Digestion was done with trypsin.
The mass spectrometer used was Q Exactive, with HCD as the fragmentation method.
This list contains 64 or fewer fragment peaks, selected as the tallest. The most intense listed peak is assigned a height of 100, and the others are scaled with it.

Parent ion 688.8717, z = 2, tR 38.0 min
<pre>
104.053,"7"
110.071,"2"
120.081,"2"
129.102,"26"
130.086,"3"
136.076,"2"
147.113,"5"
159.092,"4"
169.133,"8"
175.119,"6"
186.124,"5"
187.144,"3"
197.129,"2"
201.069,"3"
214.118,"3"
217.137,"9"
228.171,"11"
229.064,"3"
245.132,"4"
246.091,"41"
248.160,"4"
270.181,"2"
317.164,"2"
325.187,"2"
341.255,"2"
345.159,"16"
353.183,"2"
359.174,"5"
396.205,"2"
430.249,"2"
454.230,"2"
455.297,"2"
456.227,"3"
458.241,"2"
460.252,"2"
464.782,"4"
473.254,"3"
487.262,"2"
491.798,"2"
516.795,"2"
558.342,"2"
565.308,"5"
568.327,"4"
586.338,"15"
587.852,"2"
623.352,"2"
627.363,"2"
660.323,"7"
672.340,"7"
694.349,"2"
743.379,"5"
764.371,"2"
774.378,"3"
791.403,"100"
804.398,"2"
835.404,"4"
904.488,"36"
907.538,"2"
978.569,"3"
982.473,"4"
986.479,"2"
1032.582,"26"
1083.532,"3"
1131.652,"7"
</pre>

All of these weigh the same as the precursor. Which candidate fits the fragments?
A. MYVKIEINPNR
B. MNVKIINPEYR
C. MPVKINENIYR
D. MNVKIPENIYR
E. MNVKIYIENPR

It's D: MNVKIPENIYR. Number of matched b and y ions: 2 for A, 12 for B, 4 for C, 14 for D and 12 for E.

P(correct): 0.99
Peaks accounted for: 104.053: immonium M, 136.076: immonium Y, 175.119: y1, 186.124: int NV-CO, 214.118: int NV, 228.171: int VK, 229.064: b2-NH3, 246.091: b2, 317.164: a3, 341.255: int VKI, 345.159: b3, 396.205: y6²⁺, 454.230: int IPEN, 455.297: int NVKI, 456.227: b4-NH3, 473.254: b4, 516.795: y8²⁺, 558.342: a5, 565.308: y4, 568.327: b5-H2O, 586.338: b5, 623.352: y10²⁺, 694.349: y5, 774.378: y6-NH3, 791.403: y6, 904.488: y7, 1032.582: y8, 1131.652: y9
Further peaks fit a co-eluting peptide: GAVEAAHQAFPGWAGQSPGAR [z=3] - 487.262: y5, 672.340: y7, 743.379: y8, 764.371: b8, 835.404: b9, 982.473: b10, 986.479: y10, 1083.532: y11